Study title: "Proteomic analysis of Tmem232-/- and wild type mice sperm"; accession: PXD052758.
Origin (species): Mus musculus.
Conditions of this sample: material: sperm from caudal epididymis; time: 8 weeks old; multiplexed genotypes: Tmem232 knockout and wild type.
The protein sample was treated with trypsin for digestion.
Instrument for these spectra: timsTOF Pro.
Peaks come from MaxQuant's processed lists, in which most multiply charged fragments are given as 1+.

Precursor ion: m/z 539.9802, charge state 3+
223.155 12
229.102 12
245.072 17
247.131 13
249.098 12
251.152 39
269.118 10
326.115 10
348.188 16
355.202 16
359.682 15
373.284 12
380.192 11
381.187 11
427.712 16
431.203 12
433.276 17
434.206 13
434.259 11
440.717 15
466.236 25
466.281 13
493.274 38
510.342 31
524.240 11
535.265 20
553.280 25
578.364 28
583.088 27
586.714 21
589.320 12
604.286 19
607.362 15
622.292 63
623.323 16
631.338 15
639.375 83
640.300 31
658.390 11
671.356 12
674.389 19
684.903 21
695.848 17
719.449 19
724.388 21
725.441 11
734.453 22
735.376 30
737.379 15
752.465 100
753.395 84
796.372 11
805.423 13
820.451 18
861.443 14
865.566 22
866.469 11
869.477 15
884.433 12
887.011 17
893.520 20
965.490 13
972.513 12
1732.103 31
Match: HLSQSSLLLEHLLK
Confidence: confident
Lower-ranked matches: none
Mods: none
Theoretical neutral mass: 1616.9250 Da
Backbone bonds with an ion: 9 of 13
From protein: Transmembrane protein 214 (Tmem214, Q8BM55)
Residues: 410-423
Protein's organism: Mus musculus
Observed mass: 1616.919 Da
Order not fixed by the main ion series: H1-L2, S3-Q4, L12-K14
Peaks accounted for:
223.155 12 a2
229.102 12 ?
245.072 17 ?
247.131 13 ?
249.098 12 ?
251.152 39 b2
269.118 10 ?
326.115 10 ?
348.188 16 ?
355.202 16 ?
359.682 15 ?
373.284 12 y3
380.192 11 internal-LEH
381.187 11 ?
427.712 16 ?
431.203 12 ?
433.276 17 y7++
434.206 13 ?
434.259 11 ?
440.717 15 ?
466.236 25 b4
466.281 13 ?
493.274 38 internal-LLEH
510.342 31 y4
524.240 11 ?
535.265 20 b5-H2O
553.280 25 b5
578.364 28 ?
583.088 27 ?
586.714 21 ?
589.320 12 ?
604.286 19 ?
607.362 15 ?
622.292 63 b6-H2O
623.323 16 b11++
631.338 15 ?
639.375 83 y5
640.300 31 b6
658.390 11 ?
671.356 12 b12-NH3++
674.389 19 ?
684.903 21 ?
695.848 17 ?
719.449 19 ?
724.388 21 ?
725.441 11 ?
734.453 22 y6-H2O
735.376 30 b7-H2O
737.379 15 ?
752.465 100 y6
753.395 84 b7
796.372 11 ?
805.423 13 ?
820.451 18 ?
861.443 14 ?
865.566 22 y7
866.469 11 b8
869.477 15 ?
884.433 12 ?
887.011 17 ?
893.520 20 ?
965.490 13 ?
972.513 12 ?
1732.103 31 ?